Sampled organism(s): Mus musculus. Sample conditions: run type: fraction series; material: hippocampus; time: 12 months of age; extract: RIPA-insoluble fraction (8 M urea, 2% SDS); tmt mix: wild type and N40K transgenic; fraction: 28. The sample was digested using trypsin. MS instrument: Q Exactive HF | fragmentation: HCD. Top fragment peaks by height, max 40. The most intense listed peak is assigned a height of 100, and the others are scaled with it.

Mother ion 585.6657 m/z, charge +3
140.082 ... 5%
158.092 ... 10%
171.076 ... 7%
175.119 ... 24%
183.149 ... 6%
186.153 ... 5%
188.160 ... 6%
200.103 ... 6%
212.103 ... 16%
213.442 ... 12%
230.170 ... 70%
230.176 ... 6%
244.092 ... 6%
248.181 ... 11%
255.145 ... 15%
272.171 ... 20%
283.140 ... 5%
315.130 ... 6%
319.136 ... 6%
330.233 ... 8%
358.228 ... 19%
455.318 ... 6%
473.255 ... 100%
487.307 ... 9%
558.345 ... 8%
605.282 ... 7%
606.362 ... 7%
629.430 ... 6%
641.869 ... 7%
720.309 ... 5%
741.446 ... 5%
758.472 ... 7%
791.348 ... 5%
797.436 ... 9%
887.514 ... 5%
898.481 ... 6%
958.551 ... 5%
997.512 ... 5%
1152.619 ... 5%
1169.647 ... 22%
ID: [TMT6plex]-QDLPNAEEK[TMT6plex]PR (firm)
Elemental formula: C70[13C]8H129N19[15N]2O24
Precursor error: +1.4 ppm
Matched intensity: 80%
Backbone bonds with an ion: 9 of 10
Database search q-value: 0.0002
Measured neutral mass: 1753.975 Da
Annotation: y1-NH3 = 158.092, y1 = 175.119, internal-PN = 212.103, tag ion = 230.170, y2-NH3 = 255.145, y2 = 272.171, internal-PNA = 283.140, internal-NAE = 315.130, a1 = 330.233, b1 = 358.228, internal-K[TMT6plex]P = 455.318, b2 = 473.255, internal-EK[TMT6plex] = 487.307, a3 = 558.345, y3 = 629.430, y9++ = 641.869, y4-NH3 = 741.446, y4 = 758.472, b5 = 797.436, y5 = 887.514, internal-PNAEEK[TMT6plex] = 898.481, y6 = 958.551, b7 = 997.512, y8-NH3 = 1152.619, y8 = 1169.647